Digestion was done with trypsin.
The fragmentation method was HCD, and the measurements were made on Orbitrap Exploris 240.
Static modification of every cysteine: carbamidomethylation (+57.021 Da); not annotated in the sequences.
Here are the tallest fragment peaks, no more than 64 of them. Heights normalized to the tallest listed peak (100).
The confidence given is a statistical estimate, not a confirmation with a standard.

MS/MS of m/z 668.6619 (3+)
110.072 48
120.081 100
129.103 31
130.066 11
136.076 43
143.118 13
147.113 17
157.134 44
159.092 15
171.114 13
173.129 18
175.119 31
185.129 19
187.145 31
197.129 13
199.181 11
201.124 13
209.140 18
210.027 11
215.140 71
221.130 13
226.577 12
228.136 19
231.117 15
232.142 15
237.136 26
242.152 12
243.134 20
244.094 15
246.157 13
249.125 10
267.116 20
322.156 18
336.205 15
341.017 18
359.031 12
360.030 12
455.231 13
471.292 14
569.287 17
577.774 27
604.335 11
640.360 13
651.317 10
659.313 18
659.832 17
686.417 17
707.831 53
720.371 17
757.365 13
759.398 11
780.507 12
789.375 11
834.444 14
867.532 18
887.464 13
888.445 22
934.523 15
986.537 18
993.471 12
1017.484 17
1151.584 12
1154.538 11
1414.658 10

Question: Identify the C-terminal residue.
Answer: R, arginine.

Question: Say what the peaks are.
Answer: 175.119 is y1 +R; 246.157 is y2 +A; 789.375 is y6; 888.445 is y7 +V; 1017.484 is y8 +E; 1154.538 is y9 +H; 577.774 is y9^2+; 659.313 is y10^2+ +Y; 1414.658 is y11 +P; 707.831 is y11^2+; 757.365 is y12^2+ +V; 243.134 is b2 +EL; 215.140 is a2; 173.129 is int(TV-CO); 197.129 is int(VP); 201.124 is int(TV); 221.130 is int(FT-CO); 244.094 is int(NE); 249.125 is int(FT); 110.072 is imm H; 120.081 is imm F; 136.076 is imm Y; 159.092 is imm W

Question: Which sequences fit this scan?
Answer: ELFTVPYHEVNWNEAR [very high, 99%]

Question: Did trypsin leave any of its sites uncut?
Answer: No missed cleavages.

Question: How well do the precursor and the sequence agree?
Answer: The mass error is +5.1 ppm, as the calculated m/z is 668.6585.

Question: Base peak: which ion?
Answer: Peak at m/z 120.081, assigned imm F: the immonium ion of phenylalanine.